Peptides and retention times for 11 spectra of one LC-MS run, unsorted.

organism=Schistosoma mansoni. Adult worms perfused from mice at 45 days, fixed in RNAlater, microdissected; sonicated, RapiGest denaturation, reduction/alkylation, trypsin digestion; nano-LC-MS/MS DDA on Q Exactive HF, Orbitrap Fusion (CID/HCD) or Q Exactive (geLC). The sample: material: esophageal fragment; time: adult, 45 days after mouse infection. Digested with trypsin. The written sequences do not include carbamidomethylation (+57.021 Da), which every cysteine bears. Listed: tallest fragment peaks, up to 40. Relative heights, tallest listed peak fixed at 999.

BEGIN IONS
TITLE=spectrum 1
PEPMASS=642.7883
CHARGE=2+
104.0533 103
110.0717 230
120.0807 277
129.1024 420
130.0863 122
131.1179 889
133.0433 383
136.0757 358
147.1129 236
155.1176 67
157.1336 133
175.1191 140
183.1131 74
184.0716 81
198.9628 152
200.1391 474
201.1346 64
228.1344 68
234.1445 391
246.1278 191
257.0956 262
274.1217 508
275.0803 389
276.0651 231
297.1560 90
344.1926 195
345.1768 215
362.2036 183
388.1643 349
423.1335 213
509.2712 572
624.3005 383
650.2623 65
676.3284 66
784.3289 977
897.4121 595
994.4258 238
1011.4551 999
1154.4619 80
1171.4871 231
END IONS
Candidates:
#1 ICNLCDFQSK (99%)
Fragment annotation:
y8	1011.4551
y6	784.3289
y7	897.4121
y4	509.2712
b2	274.1217
int. NL-CO	200.1391
y1-H2O	129.1024
y2	234.1445
int. CN	275.0803
C(cam) immonium	133.0433
y5	624.3005
b3	388.1643
F immonium	120.0807
y8-NH3	994.4258
y1	147.1129
int. CD	276.0651
y9	1171.4871
y3-NH3	345.1768
int. CDF	423.1335
y3-H2O	344.1926
a2	246.1278
y3	362.2036
y1-NH3	130.0863
y9-NH3	1154.4619
int. NL	228.1344
Elution time: 38.7 minutes

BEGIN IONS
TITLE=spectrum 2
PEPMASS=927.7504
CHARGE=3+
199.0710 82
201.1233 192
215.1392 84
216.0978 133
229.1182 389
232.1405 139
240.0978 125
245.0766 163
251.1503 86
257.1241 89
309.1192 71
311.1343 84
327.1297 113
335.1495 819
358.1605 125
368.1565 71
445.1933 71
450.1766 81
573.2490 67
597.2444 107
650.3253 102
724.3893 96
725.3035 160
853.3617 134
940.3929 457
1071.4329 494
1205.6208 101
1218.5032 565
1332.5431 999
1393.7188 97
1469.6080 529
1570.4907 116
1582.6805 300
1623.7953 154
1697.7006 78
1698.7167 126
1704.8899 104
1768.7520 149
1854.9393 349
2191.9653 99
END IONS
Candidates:
#1 LDESQQQAIADLHNFMSQQFDCR (99%)
Fragment annotation:
y10	1332.5431
y2	335.1495
y9	1218.5032
y11	1469.6080
y8	1071.4329
y7	940.3929
b2	229.1182
y12	1582.6805
a2	201.1233
int. DE	245.0766
y5	725.3035
y14	1768.7520
y6	853.3617
int. SQ	216.0978
y13 M+1	1698.7167
b3	358.1605
y4	597.2444
y18-NH3	2191.9653
int. QQ	257.1241
int. LH	251.1503
y3	450.1766
y13	1697.7006
b4	445.1933
b5	573.2490
Elution time: 70.0 minutes

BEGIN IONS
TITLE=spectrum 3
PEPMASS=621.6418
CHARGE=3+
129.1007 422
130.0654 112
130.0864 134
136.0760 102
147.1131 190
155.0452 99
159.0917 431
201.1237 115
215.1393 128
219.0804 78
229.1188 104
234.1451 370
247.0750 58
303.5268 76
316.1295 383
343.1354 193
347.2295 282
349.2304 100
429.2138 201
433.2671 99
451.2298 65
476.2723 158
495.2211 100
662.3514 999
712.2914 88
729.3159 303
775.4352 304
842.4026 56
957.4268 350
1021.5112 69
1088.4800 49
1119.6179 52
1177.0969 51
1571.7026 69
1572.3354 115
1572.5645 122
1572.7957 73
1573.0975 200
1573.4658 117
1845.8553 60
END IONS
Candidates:
#1 GNANKDEIDMIWEISK (90%)
Fragment annotation:
y5	662.3514
W immonium	159.0917
y1-H2O	129.1007
int. WE	316.1295
y2	234.1451
b9	957.4268
y6	775.4352
b7	729.3159
y3	347.2295
int. IWE	429.2138
y1	147.1131
y4	476.2723
y1-NH3	130.0864
int. IS	201.1237
int. ID	229.1188
b2-NH3	155.0452
b7-NH3	712.2914
int. DM-CO	219.0804
y8	1021.5112
int. DM	247.0750
b8	842.4026
Elution time: 58.0 minutes

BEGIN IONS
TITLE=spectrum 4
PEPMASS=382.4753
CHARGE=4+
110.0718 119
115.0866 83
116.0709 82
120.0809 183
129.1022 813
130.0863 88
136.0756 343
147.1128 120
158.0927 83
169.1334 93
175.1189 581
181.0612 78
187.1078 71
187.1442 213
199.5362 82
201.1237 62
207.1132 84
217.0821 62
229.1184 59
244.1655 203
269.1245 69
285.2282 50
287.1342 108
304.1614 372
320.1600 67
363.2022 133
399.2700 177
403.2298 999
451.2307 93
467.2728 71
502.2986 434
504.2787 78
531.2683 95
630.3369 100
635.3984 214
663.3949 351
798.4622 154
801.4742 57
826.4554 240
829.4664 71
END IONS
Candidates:
#1 AKYPNRVPVVVER (99%)
Fragment annotation:
y3	403.2298
y1	175.1189
y4	502.2986
y2	304.1614
int. PNRVPV	663.3949
Y immonium	136.0756
b3	363.2022
y2-NH3	287.1342
int. YPNR	531.2683
y1-NH3	158.0927
b7	829.4664
int. PNRV	467.2728
int. VE-CO	201.1237
int. VE	229.1184
a7	801.4742
Elution time: 31.6 minutes

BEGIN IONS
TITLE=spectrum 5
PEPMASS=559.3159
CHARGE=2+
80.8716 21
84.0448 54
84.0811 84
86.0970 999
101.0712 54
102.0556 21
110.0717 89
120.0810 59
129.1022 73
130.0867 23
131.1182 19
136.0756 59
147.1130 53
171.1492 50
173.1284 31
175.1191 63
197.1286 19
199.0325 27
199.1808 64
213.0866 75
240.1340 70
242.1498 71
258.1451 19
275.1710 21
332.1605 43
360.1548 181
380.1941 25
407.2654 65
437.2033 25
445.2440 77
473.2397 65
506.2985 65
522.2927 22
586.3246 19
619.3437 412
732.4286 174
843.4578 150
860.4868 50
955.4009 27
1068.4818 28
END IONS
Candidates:
#1 GSIQLPDFIK (99%)
Fragment annotation:
L/I immonium	86.0970
y5	619.3437
int. PDF	360.1548
y6	732.4286
y7-NH3	843.4578
K-NH3 immonium	84.0811
int. PD	213.0866
y1-H2O	129.1022
int. IQ	242.1498
b3-H2O	240.1340
int. LPDF	473.2397
y3	407.2654
F immonium	120.0810
Q-NH3 immonium	84.0448
Q immonium	101.0712
y1	147.1130
y7	860.4868
y1-NH3	130.0867
y4	522.2927
b3	258.1451
Elution time: 60.3 minutes

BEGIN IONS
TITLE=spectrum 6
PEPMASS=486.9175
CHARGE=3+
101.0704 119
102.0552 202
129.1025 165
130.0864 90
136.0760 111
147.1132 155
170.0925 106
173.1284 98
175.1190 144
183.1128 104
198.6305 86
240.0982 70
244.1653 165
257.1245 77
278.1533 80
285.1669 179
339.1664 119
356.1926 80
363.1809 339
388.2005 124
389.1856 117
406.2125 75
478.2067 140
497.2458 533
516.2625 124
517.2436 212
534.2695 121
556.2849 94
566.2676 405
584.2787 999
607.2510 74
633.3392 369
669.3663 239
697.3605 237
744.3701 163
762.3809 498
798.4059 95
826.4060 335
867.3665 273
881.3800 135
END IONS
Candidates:
#1 RQPDSIEVQQMK (99%)
Fragment annotation:
b5	584.2787
b4	497.2458
y6	762.3809
b5-H2O	566.2676
y5	633.3392
b7	826.4060
a6	669.3663
b6	697.3605
y4-NH3	517.2436
E immonium	102.0552
b2	285.1669
y1-H2O	129.1025
y6-H2O	744.3701
y1	147.1132
y3-H2O	388.2005
y4-H2O	516.2625
y4	534.2695
Q immonium	101.0704
y3-NH3	389.1856
a7	798.4059
a5	556.2849
y1-NH3	130.0864
int. VQQ	356.1926
y2	278.1533
int. QQ	257.1245
y3	406.2125
Elution time: 28.4 minutes

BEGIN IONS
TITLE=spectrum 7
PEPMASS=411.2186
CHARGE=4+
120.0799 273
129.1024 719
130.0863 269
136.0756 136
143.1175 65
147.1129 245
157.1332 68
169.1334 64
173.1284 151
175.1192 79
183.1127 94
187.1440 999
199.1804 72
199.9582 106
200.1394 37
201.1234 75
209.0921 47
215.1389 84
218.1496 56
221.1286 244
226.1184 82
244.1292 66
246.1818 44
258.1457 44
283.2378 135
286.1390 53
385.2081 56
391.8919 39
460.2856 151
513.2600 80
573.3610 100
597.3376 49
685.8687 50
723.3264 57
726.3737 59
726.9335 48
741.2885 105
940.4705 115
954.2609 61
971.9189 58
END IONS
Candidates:
#1 TILDKMDVEHEIAK (99%)
Fragment annotation:
a2	187.1440
y1-H2O	129.1024
y1-NH3	130.0863
y1	147.1129
y8	940.4705
b2	215.1389
y2-NH3	201.1234
y6	726.3737
y2	218.1496
y5	597.3376
y2-H2O	200.1394
Elution time: 44.6 minutes

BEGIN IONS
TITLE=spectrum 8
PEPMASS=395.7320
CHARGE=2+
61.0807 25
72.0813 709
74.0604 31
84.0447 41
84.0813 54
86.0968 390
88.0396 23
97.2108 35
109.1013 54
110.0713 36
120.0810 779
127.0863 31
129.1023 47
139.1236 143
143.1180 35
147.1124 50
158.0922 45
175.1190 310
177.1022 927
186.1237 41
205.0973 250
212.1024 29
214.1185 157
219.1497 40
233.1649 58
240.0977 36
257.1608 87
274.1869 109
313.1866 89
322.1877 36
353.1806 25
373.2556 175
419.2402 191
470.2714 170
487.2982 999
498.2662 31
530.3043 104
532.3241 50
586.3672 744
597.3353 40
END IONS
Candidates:
#1 GFVNVVR (99%)
Fragment annotation:
y4	487.2982
a2	177.1022
F immonium	120.0810
y5	586.3672
V immonium	72.0813
y1	175.1190
b2	205.0973
y3	373.2556
y4-NH3	470.2714
int. VN	214.1185
y2	274.1869
int. VNV	313.1866
y2-NH3	257.1608
y1-NH3	158.0922
int. VN-CO	186.1237
Elution time: 36.6 minutes

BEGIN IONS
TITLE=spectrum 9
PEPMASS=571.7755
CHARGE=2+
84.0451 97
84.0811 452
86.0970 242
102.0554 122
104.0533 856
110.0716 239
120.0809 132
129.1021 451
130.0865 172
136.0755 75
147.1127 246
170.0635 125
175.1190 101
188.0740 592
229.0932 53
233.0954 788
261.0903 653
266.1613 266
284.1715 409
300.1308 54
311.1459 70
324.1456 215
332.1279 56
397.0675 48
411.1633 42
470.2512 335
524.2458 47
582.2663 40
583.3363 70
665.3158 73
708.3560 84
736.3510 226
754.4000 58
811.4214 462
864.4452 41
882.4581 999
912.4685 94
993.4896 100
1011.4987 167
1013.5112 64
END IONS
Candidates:
#1 MEAGGNIWHK (99%)
Fragment annotation:
y8	882.4581
M immonium	104.0533
a2	233.0954
b2	261.0903
y7	811.4214
K-NH3 immonium	84.0811
y1-H2O	129.1021
y2	284.1715
y3	470.2512
y2-H2O	266.1613
y1	147.1127
L/I immonium	86.0970
H immonium	110.0716
int. WH	324.1456
y1-NH3	130.0865
y9	1011.4987
E immonium	102.0554
y9-H2O	993.4896
E-H2O immonium	84.0451
y4	583.3363
y6	754.4000
b3	332.1279
int. AGGN	300.1308
int. GGN	229.0932
Elution time: 30.4 minutes

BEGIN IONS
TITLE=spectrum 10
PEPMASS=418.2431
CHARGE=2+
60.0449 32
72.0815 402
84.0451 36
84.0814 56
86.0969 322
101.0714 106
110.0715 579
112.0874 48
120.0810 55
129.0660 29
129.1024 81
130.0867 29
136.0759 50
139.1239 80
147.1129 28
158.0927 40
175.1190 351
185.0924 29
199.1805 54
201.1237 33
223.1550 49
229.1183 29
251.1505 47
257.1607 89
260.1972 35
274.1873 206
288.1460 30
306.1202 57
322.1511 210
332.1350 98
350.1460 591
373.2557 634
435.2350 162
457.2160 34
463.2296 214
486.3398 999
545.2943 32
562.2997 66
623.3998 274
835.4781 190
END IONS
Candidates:
#1 (-17.03)-QTHLVVR (99%)
Fragment annotation:
y4	486.3398
y3	373.2557
b3	350.1460
H immonium	110.0715
V immonium	72.0815
y1	175.1190
L/I immonium	86.0969
y5	623.3998
b4	463.2296
a3	322.1511
y2	274.1873
prec	835.4781
a4	435.2350
Q immonium	101.0714
b3-H2O	332.1350
y2-NH3	257.1607
b5	562.2997
int. HL-CO	223.1550
R-NH3 immonium	112.0874
int. HL	251.1505
y1-NH3	158.0927
a1	84.0451
a2	185.0924
Elution time: 29.6 minutes

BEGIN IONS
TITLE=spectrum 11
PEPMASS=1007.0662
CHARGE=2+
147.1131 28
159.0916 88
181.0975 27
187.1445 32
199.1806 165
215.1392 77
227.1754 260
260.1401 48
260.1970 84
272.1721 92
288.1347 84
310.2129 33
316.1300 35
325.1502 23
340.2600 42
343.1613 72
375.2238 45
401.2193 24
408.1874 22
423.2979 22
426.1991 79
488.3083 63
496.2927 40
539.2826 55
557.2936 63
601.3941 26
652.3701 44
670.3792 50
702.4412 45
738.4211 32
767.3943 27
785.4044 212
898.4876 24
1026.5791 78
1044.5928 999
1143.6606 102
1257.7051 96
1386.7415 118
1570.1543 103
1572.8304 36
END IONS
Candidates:
#1 LLLTWENVPSGTTILDLK (99%)
Fragment annotation:
y10	1044.5928
b2	227.1754
a2	199.1806
y13	1386.7415
y11	1143.6606
y12	1257.7051
W immonium	159.0916
y2	260.1970
int. TW	288.1347
y10-H2O	1026.5791
int. LT	215.1392
int. ENV	343.1613
int. PSGTTI	557.2936
y4	488.3083
int. TW-CO	260.1401
y6	702.4412
y3	375.2238
b3	340.2600
y14	1572.8304
int. WE	316.1300
int. LT-CO	187.1445
b6-H2O	738.4211
y1	147.1131
y5	601.3941
int. LTW	401.2193
int. ENV-H2O	325.1502
b4-H2O	423.2979
Elution time: 76.8 minutes